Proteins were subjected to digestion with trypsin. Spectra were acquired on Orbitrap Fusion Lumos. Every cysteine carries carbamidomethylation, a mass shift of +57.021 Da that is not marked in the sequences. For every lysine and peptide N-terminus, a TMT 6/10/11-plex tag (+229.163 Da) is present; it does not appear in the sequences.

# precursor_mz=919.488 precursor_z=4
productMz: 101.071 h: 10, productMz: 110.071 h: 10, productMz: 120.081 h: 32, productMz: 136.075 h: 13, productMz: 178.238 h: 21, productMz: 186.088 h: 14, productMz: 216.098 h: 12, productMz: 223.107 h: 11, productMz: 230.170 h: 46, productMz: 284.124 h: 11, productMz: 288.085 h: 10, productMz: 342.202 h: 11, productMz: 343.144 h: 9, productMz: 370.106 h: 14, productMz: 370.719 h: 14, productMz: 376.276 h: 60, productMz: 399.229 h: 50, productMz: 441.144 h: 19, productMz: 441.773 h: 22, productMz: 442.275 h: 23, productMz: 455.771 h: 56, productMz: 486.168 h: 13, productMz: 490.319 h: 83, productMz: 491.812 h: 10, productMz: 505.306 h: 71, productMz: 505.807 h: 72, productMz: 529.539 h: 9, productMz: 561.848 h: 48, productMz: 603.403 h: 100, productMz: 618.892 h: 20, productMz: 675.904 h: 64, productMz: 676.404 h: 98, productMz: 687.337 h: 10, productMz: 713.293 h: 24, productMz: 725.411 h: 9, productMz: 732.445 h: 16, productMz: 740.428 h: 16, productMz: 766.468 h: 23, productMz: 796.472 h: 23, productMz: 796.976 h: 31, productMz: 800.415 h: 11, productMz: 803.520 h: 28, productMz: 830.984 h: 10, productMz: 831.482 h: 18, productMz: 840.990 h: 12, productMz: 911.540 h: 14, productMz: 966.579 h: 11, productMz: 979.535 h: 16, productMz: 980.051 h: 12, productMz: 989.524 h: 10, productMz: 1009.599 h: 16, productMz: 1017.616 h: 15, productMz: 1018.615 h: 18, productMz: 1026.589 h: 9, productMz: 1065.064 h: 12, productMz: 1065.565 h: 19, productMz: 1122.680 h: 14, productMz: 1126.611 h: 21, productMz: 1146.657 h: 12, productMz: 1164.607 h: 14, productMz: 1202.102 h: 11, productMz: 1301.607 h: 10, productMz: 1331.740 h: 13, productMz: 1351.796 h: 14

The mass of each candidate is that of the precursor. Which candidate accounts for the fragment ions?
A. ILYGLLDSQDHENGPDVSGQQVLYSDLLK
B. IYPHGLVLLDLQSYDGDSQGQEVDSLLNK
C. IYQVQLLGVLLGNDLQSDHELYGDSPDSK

It is B, IYPHGLVLLDLQSYDGDSQGQEVDSLLNK.

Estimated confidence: very high, 99%
Fragment ions: 101.071 -> imm. Q, 110.071 -> imm. H, 136.075 -> imm. Y, 186.088 -> int(QG), 216.098 -> int(QS), 230.170 -> whole tag, 288.085 -> int(DGD), 342.202 -> int(LLD), 370.719 -> b4 2+, 376.276 -> y1, 399.229 -> b5 2+, 455.771 -> b6 2+, 490.319 -> y2, 505.306 -> b7 2+, 505.807 -> b7 2+ M+1, 561.848 -> b8 2+, 603.403 -> y3, 675.904 -> b10 2+, 676.404 -> b10 2+ M+1, 732.445 -> b11 2+, 740.428 -> b4, 796.472 -> b12 2+, 796.976 -> b12 2+ M+1, 803.520 -> y5, 830.984 -> b13-H2O 2+, 831.482 -> b13-NH3 2+, 1009.599 -> b7, 1017.616 -> y7, 1018.615 -> y7 M+1, 1065.064 -> b17 2+, 1065.565 -> b17 2+ M+1, 1122.680 -> b8, 1146.657 -> y8, 1331.740 -> y10